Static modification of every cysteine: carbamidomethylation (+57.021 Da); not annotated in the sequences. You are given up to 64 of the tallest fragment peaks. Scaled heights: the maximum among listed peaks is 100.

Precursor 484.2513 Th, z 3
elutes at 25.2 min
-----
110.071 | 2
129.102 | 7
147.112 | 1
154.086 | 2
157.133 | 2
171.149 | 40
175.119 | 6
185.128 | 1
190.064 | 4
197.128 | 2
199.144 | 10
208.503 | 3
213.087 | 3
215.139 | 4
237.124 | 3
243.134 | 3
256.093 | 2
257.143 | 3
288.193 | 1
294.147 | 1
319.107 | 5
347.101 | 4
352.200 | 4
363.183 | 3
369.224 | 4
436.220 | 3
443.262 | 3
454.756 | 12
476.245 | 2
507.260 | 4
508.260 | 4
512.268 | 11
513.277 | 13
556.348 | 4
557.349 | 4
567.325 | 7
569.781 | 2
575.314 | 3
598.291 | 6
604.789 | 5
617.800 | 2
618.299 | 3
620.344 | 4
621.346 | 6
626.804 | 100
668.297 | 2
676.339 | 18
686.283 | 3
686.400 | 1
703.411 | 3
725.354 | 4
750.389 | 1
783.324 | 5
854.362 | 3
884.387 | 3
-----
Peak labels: 175.119 y(1) +R | 369.224 y(3) +PP | 567.325 y(5) +PT | 454.756 y(8)²⁺ +ANR | 512.268 y(9)²⁺ +D | 569.781 y(10)²⁺ +D | 598.291 y(11)²⁺ +G | 626.804 y(12)²⁺ +G | 676.339 y(13)²⁺ +V | 199.144 b(2) +VV | 352.200 y(3)-NH3 | 617.800 y(12)-H2O²⁺ | 171.149 a(2)
Peptide matches:
  VVGGDDANRPTPPR: 0.99
Mods: none
Elemental formula: C60H99N21O21
Matched intensity: 62%
From protein: 4-diphosphocytidyl-2-C-methyl-D-erythritol kinase (ispE, A0A9R0P637)
Residues: 288-301
Protein's organism: Amycolatopsis mediterranei
Observed mass: 1449.732 Da

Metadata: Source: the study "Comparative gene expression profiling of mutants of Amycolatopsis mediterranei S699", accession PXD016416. Source species: Amycolatopsis mediterranei S699. Sample conditions: material: cells. The digestion used trypsin. For these measurements the instrument was Q Exactive.